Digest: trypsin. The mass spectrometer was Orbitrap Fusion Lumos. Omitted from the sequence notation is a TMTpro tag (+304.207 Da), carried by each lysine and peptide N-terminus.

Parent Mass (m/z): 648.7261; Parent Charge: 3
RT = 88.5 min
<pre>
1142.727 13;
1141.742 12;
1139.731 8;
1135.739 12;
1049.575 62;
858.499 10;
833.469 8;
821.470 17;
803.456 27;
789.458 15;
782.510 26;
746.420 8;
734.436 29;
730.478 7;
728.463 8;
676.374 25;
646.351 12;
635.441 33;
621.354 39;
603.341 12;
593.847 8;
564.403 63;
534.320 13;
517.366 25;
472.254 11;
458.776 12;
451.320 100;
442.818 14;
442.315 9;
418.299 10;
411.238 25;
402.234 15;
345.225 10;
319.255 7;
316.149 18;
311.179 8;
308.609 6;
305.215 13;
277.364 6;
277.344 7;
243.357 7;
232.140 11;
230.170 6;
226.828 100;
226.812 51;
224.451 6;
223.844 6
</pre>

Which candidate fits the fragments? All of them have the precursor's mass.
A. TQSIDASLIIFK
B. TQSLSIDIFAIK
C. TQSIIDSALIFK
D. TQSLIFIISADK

Best fit: B

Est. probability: 99%
Annotation: y1 (451.320), y2 (564.403), y3 (635.441), y4 (782.510), b2 (534.320), b3 (621.354), b4 (734.436), b5 (821.470), b7 (1049.575), b3-H2O (603.341), b5-H2O (803.456), internal-SID (316.149), whole tag (305.215)
Further peaks fit a co-eluting peptide: AWNLPQALVLSAAER (3+, m/z 648.37): y6 (646.351), b3 (676.374), b4 (789.458), y8 (858.499)